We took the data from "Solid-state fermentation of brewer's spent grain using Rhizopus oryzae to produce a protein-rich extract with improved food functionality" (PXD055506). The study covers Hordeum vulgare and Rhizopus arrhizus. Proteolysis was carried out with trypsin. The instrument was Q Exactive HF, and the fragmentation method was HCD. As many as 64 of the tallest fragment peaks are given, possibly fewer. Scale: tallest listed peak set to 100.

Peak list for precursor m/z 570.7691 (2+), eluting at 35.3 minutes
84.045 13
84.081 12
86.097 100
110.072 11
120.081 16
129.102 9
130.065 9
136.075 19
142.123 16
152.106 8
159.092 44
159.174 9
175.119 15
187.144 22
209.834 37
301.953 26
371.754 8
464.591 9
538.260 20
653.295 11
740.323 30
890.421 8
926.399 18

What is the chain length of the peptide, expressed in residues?
Number of residues: 9.

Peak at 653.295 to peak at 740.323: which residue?
The separation is 87.028, consistent with serine (S) at residue mass 87.032.

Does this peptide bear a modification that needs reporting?
Modifications to report: none.

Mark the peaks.
175.119 is y1 +R; 538.260 is y4 +SFE; 653.295 is y5 +D; 740.323 is y6 +S; 926.399 is y7 +W; 187.144 is a2; 84.045 is Imm-E-H2O; 86.097 is Imm-L/I; 120.081 is Imm-F; 159.092 is Imm-W

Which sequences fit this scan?
LTWSDSFER
Assignment confidence: 99%